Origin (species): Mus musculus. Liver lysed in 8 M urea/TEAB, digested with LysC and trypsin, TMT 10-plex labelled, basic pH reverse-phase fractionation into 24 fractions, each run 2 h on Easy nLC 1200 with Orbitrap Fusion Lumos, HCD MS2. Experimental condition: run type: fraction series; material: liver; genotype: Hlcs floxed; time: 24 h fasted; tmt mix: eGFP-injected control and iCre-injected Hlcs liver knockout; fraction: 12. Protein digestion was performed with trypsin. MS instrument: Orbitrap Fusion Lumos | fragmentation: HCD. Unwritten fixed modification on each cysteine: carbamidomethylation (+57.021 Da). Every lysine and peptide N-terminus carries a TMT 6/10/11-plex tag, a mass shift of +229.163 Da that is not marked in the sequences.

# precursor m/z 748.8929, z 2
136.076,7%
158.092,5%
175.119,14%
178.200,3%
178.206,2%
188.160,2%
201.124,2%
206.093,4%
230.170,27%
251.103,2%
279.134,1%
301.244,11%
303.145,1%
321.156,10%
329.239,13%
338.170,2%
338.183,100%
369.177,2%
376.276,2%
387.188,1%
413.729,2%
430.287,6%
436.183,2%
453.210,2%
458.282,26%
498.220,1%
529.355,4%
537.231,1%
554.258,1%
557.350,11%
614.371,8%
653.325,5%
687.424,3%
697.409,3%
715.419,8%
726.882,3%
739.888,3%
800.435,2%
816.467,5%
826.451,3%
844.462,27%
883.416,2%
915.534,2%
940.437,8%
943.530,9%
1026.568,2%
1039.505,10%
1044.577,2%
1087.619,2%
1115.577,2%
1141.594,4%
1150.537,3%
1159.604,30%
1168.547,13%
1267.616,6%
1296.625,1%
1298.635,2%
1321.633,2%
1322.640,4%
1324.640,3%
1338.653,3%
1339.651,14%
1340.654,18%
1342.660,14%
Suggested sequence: VEVGTEVTDYR (99%)
Modifications: only the fixed ones; Chemical formula: C62[13C]4H106N15[15N]O23; Calculated monoisotopic mass: 1495.7721 Da; Error: -0.6 ppm; Explained intensity: 80%; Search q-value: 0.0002; Protein's organism: Mus musculus; Observed mass: 1495.771 Da
Peak labels: [(175.119, "y1"), (338.183, "y2"), (453.210, "y3"), (554.258, "y4"), (653.325, "y5"), (883.416, "y7"), (940.437, "y8"), (1039.505, "y9"), (1168.547, "y10"), (329.239, "b1"), (458.282, "b2"), (557.350, "b3"), (614.371, "b4"), (715.419, "b5"), (844.462, "b6"), (943.530, "b7"), (1044.577, "b8"), (1159.604, "b9"), (158.092, "y1-NH3"), (321.156, "y2-NH3"), (436.183, "y3-NH3"), (537.231, "y4-NH3"), (1150.537, "y10-H2O"), (697.409, "b5-H2O"), (826.451, "b6-H2O"), (1026.568, "b8-H2O"), (1141.594, "b9-H2O"), (301.244, "a1"), (430.287, "a2"), (529.355, "a3"), (687.424, "a5"), (816.467, "a6"), (915.534, "a7"), (739.888, "precursor-H2O++"), (201.124, "int(VT)"), (387.188, "int(EVGT)"), (136.076, "immonium Y"), (230.170, "whole tag")]